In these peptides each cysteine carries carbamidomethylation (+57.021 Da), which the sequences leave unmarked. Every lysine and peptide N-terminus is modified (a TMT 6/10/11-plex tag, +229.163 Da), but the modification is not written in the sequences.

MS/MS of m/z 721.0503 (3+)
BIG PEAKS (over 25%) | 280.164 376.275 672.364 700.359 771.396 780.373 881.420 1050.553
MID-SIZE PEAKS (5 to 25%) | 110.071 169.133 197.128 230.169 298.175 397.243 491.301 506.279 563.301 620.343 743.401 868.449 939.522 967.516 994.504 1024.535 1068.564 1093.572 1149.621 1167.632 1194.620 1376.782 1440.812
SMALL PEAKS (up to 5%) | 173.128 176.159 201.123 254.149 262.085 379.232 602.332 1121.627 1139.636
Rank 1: FEGHAPVTVITCEDK
Confidence: secure
Mods: only the fixed ones | Mass error: -0.0 ppm | Explained intensity: 93% | Bonds covered: 13 of 14 | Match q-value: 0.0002 | From protein: Septin-type G domain-containing protein (NEMVEDRAFT_v1g240575, A7RTI7) | Measured neutral mass: 2160.129 Da | Order not shown by the fragments: F1-E2
Peaks accounted for:
110.071: immonium H
169.133: int. PV-CO
173.128: int. VT-CO
197.128: int. PV
201.123: int. VT
230.169: whole tag
262.085: int. TC
280.164: int. PVT-H2O
298.175: int. PVT
376.275: y1
397.243: int. PVTV
491.301: y2
506.279: b2
563.301: b3
602.332: y3-H2O
620.343: y3
672.364: a4
700.359: b4
743.401: a5
771.396: b5
780.373: y4
868.449: b6
881.420: y5
939.522: a7
967.516: b7
994.504: y6
1050.553: b8-H2O
1068.564: b8
1093.572: y7
1139.636: a9
1149.621: b9-H2O
1167.632: b9
1194.620: y8

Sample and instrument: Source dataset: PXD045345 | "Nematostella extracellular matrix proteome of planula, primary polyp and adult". Sample: Nematostella vectensis. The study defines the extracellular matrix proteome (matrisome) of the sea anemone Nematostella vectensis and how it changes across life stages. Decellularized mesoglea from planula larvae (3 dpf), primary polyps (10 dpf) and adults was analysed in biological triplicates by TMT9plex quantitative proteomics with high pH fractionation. The peptides result from digestion with trypsin. Source instrument: Q Exactive.